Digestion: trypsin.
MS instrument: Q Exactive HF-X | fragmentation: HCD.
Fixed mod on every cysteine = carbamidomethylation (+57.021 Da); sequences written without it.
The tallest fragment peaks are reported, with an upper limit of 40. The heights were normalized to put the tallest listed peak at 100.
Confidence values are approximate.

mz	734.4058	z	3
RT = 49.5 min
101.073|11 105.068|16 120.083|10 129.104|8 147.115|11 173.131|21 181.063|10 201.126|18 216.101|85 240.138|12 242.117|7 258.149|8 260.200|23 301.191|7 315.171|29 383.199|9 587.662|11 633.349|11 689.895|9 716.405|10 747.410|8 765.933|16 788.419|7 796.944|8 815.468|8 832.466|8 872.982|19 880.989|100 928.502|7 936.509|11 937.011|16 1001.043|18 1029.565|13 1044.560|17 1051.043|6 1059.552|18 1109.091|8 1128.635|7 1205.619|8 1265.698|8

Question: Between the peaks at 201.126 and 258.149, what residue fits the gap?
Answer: The gap equals 57.023 and corresponds to glycine (G), which has a residue mass of 57.021.

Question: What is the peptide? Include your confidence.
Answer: LSGAQDVVLLNSDKGISEDIK (prob. 99%)

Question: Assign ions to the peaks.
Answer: 260.200 (y2); 173.131 (a2); 872.982 (y16^2+); 201.126 (b2); 1001.043 (y19^2+); 1044.560 (y20^2+); 937.011 (y17^2+); 765.933 (y14^2+); 240.138 (b3-H2O); 147.115 (y1); 101.073 (Imm-Q); 716.405 (y13^2+); 258.149 (b3); 796.944 (b16-H2O^2+); 815.468 (y15^2+); 1205.619 (y11); 129.104 (y1-H2O); 928.502 (y17-NH3^2+)
Likely also present: SQVFSTAVDNQPAVDIHVLQGERPMAK, charge 4, m/z 735.14; its peaks: 216.101 (b2); 315.171 (b3); 788.419 (y7); 1029.565 (y9); 1128.635 (y10); 1265.698 (y11)